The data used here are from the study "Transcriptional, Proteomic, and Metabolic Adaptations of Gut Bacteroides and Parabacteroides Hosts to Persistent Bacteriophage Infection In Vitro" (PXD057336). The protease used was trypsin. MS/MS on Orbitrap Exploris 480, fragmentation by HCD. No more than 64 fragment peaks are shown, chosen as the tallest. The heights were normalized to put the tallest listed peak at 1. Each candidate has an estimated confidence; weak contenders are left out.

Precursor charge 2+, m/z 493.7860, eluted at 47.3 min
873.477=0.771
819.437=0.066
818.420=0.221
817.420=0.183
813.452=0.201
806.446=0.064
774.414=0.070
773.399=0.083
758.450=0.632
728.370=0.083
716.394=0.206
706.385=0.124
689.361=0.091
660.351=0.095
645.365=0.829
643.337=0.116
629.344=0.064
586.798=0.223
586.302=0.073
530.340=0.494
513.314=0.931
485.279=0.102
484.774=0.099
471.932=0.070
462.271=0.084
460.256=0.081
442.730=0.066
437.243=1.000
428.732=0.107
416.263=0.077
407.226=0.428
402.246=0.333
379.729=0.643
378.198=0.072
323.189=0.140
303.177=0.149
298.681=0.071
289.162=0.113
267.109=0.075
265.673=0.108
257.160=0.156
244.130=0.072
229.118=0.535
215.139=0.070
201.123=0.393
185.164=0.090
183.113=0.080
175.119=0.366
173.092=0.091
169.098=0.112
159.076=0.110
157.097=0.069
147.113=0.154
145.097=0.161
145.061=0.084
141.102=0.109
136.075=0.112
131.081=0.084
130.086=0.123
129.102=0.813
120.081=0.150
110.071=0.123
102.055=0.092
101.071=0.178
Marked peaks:
y1: 175.119
y2: 289.162
y3: 402.246
y4: 530.340
y4^2+: 265.673
y5: 645.365
y5^2+: 323.189
y6: 758.450
y6^2+: 379.729
y7: 873.477
y7^2+: 437.243
b2: 229.118
y4-NH3: 513.314
y4-NH3^2+: 257.160
y7-NH3^2+: 428.732
a2: 201.123
precursor-H2O^2+: 484.774
internal DK: 244.130
precursor-H2O^2+ isotope: 485.279
Likeliest peptide: IDLDKLNR
Estimated confidence: confident
Mods: none
Molecular formula: C42H75N13O14
Monoisotopic mass: 985.5556 Da
Error: +1.8 ppm
Backbone bonds with an ion: 7 of 7
Neutral mass: 985.557 Da
Another precursor seems to contribute: KIGFEGGQM(ox)PLQR [z=3] - y2 303.177, y3 416.263, y5 660.351, b7 689.361, b8 817.420